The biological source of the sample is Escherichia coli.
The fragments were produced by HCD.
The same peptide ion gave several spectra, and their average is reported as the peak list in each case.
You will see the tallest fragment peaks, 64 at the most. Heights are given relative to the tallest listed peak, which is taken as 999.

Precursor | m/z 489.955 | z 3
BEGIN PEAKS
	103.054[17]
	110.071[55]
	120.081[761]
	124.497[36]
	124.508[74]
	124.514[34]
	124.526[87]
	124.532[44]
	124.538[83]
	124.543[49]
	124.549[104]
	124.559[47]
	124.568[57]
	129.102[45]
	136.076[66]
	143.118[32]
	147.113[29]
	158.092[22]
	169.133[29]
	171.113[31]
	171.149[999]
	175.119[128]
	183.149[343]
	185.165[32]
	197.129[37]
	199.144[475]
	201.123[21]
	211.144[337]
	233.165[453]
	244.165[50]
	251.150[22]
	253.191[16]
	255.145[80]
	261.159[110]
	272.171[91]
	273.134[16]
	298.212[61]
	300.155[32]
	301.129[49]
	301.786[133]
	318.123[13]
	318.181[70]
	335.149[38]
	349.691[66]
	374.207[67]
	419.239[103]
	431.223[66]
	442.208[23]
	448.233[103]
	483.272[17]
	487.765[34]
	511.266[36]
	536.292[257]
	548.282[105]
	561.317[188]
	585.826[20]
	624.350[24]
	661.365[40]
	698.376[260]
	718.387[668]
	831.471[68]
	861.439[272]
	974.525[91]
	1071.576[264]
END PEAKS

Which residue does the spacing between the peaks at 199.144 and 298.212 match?
The gap is 99.068, which matches valine (V), residue mass 99.068.

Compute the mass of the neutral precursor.
Result 1466.843 Da; calc: (m/z − 1.00728) × 3.

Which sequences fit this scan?
VVVVPLYHLLC[+57.0215]R
Probability correct: 0.99

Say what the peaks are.
immonium H	110.071
immonium Y	136.076
y1-NH3	158.092
int VP-CO	169.133
a2	171.149
y1	175.119
int PL-CO	183.149
int VP	197.129
b2	199.144
int PL	211.144
int HL	251.150
int YH-CO	273.134
b3	298.212
int YH	301.129
y2-NH3	318.123
y2	335.149
y5 2+	349.691
int PLY	374.207
y6 2+	431.223
y3	448.233
y7 2+	487.765
int PLYH	511.266
y8 2+	536.292
y4	561.317
y9 2+	585.826
int PLYHL	624.350
y5	698.376
y6	861.439
y7	974.525
y8	1071.576

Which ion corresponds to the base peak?
Ion: a2. m/z: 171.149. Corresponds to the first 2 residues (VV), charge 1+, minus CO.

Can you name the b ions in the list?
b2 and b3.

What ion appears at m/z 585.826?
m/z 585.826 is labelled y9 2+, which refers to the last 9 residues (VPLYHLLCR), charge 2+.